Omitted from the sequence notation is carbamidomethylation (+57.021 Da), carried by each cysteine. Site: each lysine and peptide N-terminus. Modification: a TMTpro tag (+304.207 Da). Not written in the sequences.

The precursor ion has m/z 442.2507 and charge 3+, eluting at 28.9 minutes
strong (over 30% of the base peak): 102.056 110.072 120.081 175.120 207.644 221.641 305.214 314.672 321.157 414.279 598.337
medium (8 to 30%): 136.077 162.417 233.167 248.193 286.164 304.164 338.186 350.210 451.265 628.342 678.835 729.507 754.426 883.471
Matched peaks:
* 175.120 = y1 +R
* 338.186 = y2 +Y
* 451.265 = y3 +I
* 598.337 = y4 +F
* 754.426 = y6 +GV
* 883.471 = y7 +E
* 221.641 = b1(2+) +H
* 286.164 = b2(2+) +E
* 628.342 = b3 +G
* 314.672 = b3(2+)
* 321.157 = y2-NH3
* 414.279 = a1
* 304.164 = int. GVF
* 102.056 = imm. E
* 110.072 = imm. H
* 120.081 = imm. F
* 136.077 = imm. Y
* 305.214 = intact tag
ID: HEGVFIYR [99%]
Chemical formula: C56[13C]7H94N14[15N]2O15 | Theoretical neutral mass: 1323.7260 Da | Error: +3.2 ppm | Backbone bonds with an ion: 7 of 7 | Protein: RNA 2'-O-methyltransferase FBLL1 (Fbll1, Q80WS3) | Position in protein: 87-94 | Protein's organism: Mus musculus | Order taken from the database: none

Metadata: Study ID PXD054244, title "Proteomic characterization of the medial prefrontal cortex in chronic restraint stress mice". organism=Mus musculus. Enzyme used for proteolysis: trypsin. Measured on Orbitrap Fusion Lumos.